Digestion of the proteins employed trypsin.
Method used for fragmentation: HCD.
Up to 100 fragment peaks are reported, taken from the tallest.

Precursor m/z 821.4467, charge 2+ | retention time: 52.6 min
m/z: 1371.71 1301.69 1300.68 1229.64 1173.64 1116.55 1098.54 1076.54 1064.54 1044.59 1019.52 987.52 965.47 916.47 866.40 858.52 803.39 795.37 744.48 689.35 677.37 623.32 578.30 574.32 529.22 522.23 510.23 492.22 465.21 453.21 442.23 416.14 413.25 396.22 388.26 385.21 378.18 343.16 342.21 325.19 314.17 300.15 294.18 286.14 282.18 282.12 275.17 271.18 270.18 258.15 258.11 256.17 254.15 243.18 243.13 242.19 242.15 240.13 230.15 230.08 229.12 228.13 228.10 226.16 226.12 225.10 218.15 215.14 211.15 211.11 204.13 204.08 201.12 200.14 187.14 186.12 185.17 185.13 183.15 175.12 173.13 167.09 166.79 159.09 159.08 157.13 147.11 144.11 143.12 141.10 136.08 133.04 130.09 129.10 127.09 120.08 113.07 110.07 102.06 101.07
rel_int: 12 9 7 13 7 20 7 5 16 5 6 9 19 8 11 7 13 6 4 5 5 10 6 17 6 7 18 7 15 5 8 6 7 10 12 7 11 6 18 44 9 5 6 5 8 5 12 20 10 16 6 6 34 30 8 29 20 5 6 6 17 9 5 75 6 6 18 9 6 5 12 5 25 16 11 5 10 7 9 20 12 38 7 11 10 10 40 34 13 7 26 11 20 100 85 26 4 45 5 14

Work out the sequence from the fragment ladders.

Taking the precursor at m/z 821.4467 with its charge of 2+, we get a neutral mass of 1640.879 Da.

In the y series, reading runs from the C-terminus and begins at water plus a proton (19.018):
y1 147.11: +128.09 = K
y2 275.17: +128.06 = Q
y3 388.26: +113.09 = L/I
y? 574.32: +186.06 = a gap that fits W, or A + D, or E + G (order open)
y? 689.35: +115.03 = D
y? 803.39: +114.04 = N
y? 916.47: +113.08 = L/I
y? 987.52: +71.05 = A
y? 1116.55: +129.03 = E
y? 1229.64: +113.09 = L/I
y? 1300.68: +71.04 = A
y? 1371.71: +71.03 = A
MH+ - last y ion: 270.18 = a gap, not read here

b series | from N-terminus | start H+ (1.007):
b? 271.18: +270.17 = a gap, not read here
b? 342.21: +71.03 = A
b? 413.25: +71.04 = A

Combined: {270.17}AALEALND{186.06}LQK. These steps give only the mass of each gap. Leu and Ile weigh the same, so both are written L.

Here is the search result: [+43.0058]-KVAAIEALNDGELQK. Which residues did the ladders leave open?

Gap 270.17 -> [+43.0058]-KV (270.169)
Gap 186.06 -> GE (186.064)
Total: 1640.873 Da calculated, 1640.879 Da from the precursor.

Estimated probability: 0.85
Not ruled out: K[+43.0058]VAAIEALNDGELQK [0.10]
Fragment matches under the best match:
101.07 → imm. Q
102.06 → imm. E
129.10 → y1-H2O
130.09 → y1-NH3
144.11 → a1
147.11 → y1
242.15 → VAA internal
243.18 → a2
254.15 → b2-NH3
256.17 → AAI internal
258.15 → y2-NH3
271.18 → b2
275.17 → y2
300.15 → GEL internal
314.17 → AIE internal
325.19 → b3-NH3
342.21 → b3
343.16 → LND internal
385.21 → AAIE internal
388.26 → y3
396.22 → b4-NH3
413.25 → b4
416.14 → NDGE internal
574.32 → y5
689.35 → y6
803.39 → y7
916.47 → y8
987.52 → y9
1098.54 → y10-H2O
1116.55 → y10
1229.64 → y11
1300.68 → y12
1301.69 → y12 isotope
1371.71 → y13